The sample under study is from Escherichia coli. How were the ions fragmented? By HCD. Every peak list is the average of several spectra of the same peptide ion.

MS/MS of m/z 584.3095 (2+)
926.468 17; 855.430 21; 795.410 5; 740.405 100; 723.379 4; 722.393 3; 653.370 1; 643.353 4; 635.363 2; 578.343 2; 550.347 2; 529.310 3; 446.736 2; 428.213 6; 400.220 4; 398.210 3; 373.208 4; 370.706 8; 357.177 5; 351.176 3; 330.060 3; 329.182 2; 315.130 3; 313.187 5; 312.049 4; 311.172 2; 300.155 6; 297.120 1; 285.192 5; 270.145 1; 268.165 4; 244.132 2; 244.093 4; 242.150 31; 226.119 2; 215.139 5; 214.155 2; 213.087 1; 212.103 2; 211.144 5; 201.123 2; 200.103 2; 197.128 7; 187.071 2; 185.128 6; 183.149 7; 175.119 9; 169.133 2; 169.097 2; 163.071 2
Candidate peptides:
1) AGLADPNRPIGS: 0.99
Backbone bonds with an ion: 8 of 11
Fragment ions:
| m/z | ion |
|---|---|
| 740.405 | y7 |
| 242.150 | b3 |
| 855.430 | y8 |
| 926.468 | y9 |
| 370.706 | y7 2+ |
| 183.149 | int(PI-CO) |
| 300.155 | int(LAD) |
| 428.213 | b5 |
| 185.128 | int(LA) |
| 285.192 | a4 |
| 313.187 | b4 |
| 357.177 | int(GLAD) |
| 795.410 | b8 |
| 211.144 | int(PI) |
| 373.208 | y4 |
| 268.165 | int(PIG) |
| 400.220 | a5 |
| 643.353 | y6 |
| 723.379 | y7-NH3 |
| 398.210 | b8 2+ |
| 722.393 | y7-H2O |
| 529.310 | y5 |
| 187.071 | int(AD) |
| 578.343 | int(PNRPI) |
| 635.363 | int(PNRPIG) |
| 212.103 | int(PN) |
| 214.155 | a3 |
| 163.071 | y2 |
| 446.736 | b9 2+ |
| 213.087 | int(DP) |